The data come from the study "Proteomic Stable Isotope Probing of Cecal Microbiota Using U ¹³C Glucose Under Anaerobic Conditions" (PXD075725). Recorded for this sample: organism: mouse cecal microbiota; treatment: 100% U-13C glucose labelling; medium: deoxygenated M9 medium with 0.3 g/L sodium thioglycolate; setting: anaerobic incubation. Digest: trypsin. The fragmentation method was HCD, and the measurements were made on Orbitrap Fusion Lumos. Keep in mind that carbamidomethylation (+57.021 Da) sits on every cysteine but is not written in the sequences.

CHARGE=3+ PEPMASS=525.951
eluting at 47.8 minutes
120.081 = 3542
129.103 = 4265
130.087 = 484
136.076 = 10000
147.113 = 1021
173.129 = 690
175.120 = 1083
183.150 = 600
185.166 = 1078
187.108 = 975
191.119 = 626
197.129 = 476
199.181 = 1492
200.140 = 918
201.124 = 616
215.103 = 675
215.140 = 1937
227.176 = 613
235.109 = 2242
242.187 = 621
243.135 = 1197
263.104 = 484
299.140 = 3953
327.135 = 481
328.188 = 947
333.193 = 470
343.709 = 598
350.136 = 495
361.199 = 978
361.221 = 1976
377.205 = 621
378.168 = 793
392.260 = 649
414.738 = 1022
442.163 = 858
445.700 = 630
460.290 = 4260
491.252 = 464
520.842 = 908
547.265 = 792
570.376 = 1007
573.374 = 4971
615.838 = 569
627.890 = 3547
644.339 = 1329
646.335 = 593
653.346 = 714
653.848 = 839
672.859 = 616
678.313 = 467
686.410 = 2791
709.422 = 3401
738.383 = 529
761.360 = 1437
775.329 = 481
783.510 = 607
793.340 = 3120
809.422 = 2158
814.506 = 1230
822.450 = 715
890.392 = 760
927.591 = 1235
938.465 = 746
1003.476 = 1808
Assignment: KFGDTEDPLLVSVR
Confidence: almost certain, 99%
Close rivals: -
Calculated mass: 1574.8304 Da
Neutral mass: 1574.831 Da
Assigned peaks:
573.374	y5
460.290	y4
120.081	immonium F
793.340	b7
361.221	y3
1003.476	b9
175.120	y1
890.392	b8
392.260	y7 2+
445.700	b8 2+
783.510	y7
775.329	b7-H2O
333.193	b3
678.313	b6